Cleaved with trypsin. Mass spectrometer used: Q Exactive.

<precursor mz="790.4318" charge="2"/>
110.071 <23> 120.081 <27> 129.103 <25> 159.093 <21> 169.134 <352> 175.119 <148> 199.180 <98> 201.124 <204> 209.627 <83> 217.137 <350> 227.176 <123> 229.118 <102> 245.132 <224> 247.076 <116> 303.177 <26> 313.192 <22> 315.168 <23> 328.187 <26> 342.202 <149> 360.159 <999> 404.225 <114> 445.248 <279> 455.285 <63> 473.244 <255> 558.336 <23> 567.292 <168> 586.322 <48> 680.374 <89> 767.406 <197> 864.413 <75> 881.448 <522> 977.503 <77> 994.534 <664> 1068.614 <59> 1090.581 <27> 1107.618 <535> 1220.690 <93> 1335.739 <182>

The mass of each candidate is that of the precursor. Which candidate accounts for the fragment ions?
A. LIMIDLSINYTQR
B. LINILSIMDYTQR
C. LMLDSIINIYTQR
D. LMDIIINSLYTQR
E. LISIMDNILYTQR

Answer: D
The b and y ions that match come to 8 for A, 5 for B, 9 for C, 15 for D and 7 for E.

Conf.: 0.99
Fragment assignments: 175.12 is y1 | 199.18 is int(II-28) | 201.12 is int(SL) | 217.14 is a2 | 227.18 is int(II) | 229.12 is int(DI) | 245.13 is b2 | 247.08 is int(MD) | 303.18 is y2 | 315.17 is int(INS) | 342.20 is int(DII) | 360.16 is b3 | 404.23 is y3 | 445.25 is a4 | 455.29 is int(DIII) | 473.24 is b4 | 558.34 is a5 | 567.29 is y4 | 586.32 is b5 | 680.37 is y5 | 767.41 is y6 | 881.45 is y7 | 977.50 is y8-17 | 994.53 is y8 | 1090.58 is y9-17 | 1107.62 is y9 | 1220.69 is y10 | 1335.74 is y11